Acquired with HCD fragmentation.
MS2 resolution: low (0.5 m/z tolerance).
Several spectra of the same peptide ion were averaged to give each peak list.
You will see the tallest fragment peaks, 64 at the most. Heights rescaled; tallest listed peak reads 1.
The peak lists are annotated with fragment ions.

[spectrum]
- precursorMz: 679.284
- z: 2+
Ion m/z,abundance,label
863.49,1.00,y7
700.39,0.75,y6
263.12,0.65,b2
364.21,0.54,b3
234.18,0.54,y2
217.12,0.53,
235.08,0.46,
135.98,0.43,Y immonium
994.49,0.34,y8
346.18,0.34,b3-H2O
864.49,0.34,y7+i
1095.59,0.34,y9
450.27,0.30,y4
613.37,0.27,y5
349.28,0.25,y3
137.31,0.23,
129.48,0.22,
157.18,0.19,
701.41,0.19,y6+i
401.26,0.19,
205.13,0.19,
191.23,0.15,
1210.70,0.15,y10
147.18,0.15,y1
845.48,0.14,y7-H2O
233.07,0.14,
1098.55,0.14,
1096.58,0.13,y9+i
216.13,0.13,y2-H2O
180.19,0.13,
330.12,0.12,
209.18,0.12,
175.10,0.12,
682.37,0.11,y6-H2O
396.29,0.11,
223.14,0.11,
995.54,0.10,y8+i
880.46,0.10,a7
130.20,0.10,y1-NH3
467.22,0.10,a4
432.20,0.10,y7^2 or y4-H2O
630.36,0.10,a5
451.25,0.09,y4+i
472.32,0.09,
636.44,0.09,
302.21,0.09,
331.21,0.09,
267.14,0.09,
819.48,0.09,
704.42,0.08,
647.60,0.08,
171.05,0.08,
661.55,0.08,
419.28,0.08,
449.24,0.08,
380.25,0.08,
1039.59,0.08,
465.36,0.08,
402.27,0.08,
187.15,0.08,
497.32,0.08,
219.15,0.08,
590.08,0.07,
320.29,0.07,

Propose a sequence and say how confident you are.
FDTMYSYTDSK
Confidence: 99%
Alternative assignments: -

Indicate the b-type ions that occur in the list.
b2 and b3.

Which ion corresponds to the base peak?
m/z 863.49, ion y7, the last 7 residues (YSYTDSK), charge 1+.

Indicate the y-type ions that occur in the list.
y1, y2, y3, y4, y5, y6, y7, y8, y9 and y10.